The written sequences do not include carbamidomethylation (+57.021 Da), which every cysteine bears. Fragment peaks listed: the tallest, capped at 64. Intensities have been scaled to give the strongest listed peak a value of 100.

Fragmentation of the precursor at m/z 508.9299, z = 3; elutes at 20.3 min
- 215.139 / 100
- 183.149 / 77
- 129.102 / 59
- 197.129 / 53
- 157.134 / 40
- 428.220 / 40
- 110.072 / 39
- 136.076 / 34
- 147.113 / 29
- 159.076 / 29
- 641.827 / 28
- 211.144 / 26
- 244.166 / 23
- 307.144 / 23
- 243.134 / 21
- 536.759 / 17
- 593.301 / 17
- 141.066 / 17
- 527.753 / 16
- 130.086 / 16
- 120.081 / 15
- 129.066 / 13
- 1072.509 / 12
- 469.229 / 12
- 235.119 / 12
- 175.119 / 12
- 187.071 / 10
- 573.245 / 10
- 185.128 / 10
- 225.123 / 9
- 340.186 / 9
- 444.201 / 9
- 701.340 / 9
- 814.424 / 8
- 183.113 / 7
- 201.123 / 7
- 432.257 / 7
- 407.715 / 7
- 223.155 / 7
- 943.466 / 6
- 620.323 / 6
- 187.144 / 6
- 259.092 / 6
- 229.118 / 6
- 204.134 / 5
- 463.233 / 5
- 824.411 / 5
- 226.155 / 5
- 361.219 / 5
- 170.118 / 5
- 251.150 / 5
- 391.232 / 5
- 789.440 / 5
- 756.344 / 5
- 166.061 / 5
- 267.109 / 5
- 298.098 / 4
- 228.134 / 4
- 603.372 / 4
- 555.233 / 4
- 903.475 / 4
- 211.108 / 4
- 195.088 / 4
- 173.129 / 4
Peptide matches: {"ELPIEELKEHCK": "almost certain"}
Error: +1.6 ppm
Share of listed intensity explained: 50%
Backbone bonds with an ion: 10 of 11
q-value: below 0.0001
Stretches of unproven order: E1-L2
Peak identities:
- 215.139 / 100 (a2)
- 183.149 / 77 (?)
- 129.102 / 59 (y1-H2O)
- 197.129 / 53 (?)
- 157.134 / 40 (?)
- 428.220 / 40 (y10+++)
- 110.072 / 39 (H immonium)
- 136.076 / 34 (?)
- 147.113 / 29 (y1)
- 159.076 / 29 (?)
- 641.827 / 28 (y10++)
- 211.144 / 26 (?)
- 244.166 / 23 (?)
- 307.144 / 23 (y2)
- 243.134 / 21 (b2)
- 536.759 / 17 (y8++)
- 593.301 / 17 (y9++)
- 141.066 / 17 (?)
- 527.753 / 16 (y8-H2O++)
- 130.086 / 16 (y1-NH3)
- 120.081 / 15 (?)
- 129.066 / 13 (?)
- 1072.509 / 12 (y8)
- 469.229 / 12 (int PIEE)
- 235.119 / 12 (?)
- 175.119 / 12 (?)
- 187.071 / 10 (?)
- 573.245 / 10 (y4)
- 185.128 / 10 (?)
- 225.123 / 9 (b2-H2O)
- 340.186 / 9 (b3)
- 444.201 / 9 (y3)
- 701.340 / 9 (y5)
- 814.424 / 8 (y6)
- 183.113 / 7 (?)
- 201.123 / 7 (?)
- 432.257 / 7 (?)
- 407.715 / 7 (y6++)
- 223.155 / 7 (?)
- 943.466 / 6 (y7)
- 620.323 / 6 (?)
- 187.144 / 6 (?)
- 259.092 / 6 (?)
- 229.118 / 6 (?)
- 204.134 / 5 (?)
- 463.233 / 5 (y7-H2O++)
- 824.411 / 5 (?)
- 226.155 / 5 (?)
- 361.219 / 5 (?)
- 170.118 / 5 (?)
- 251.150 / 5 (?)
- 391.232 / 5 (?)
- 789.440 / 5 (?)
- 756.344 / 5 (?)
- 166.061 / 5 (?)
- 267.109 / 5 (?)
- 298.098 / 4 (?)
- 228.134 / 4 (?)
- 603.372 / 4 (?)
- 555.233 / 4 (y4-H2O)
- 903.475 / 4 (?)
- 211.108 / 4 (?)
- 195.088 / 4 (?)
- 173.129 / 4 (?)

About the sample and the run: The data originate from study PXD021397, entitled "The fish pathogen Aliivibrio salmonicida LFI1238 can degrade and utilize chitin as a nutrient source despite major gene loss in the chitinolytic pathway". Taxon: Aliivibrio salmonicida LFI1238. Recorded for this sample: strain: LFI1238; medium: minimal medium with 1% beta-chitin as sole carbon source; time: mid-exponential phase. The proteins had been digested by trypsin. MS instrument: Q Exactive | fragmentation: HCD.